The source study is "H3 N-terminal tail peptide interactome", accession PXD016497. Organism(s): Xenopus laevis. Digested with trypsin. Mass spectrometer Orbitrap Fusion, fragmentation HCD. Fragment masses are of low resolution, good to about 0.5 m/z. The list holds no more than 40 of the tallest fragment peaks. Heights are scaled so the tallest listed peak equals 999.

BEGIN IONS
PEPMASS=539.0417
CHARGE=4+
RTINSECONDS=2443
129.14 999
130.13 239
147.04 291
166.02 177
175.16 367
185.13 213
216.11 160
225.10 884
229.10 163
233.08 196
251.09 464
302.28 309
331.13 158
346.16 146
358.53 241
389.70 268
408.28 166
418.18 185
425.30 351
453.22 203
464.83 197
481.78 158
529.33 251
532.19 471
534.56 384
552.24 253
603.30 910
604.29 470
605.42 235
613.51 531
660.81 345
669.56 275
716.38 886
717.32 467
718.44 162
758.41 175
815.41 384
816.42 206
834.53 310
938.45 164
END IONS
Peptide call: HSPMVSKETLDIVLANKDR 50% or HSPMVSKETLDLVLANKDR 50%
I/L variants: identical fragment masses.
Neutral mass: 2152.138 Da
Ion assignments for the first candidate: {"175.16": "y1", "418.18": "y3", "532.19": "y4", "603.30": "y5", "302.28": "y5++", "716.38": "y6", "815.41": "y7", "408.28": "y7++", "464.83": "y8++", "758.41": "y13++", "225.10": "b2", "453.22": "b4", "552.24": "b5", "613.51": "b11++", "660.81": "b12-H2O++ or b18+++", "534.56": "precursor-H2O++++", "604.29": "y5 13C", "717.32": "y6 13C", "816.42": "y7 13C"}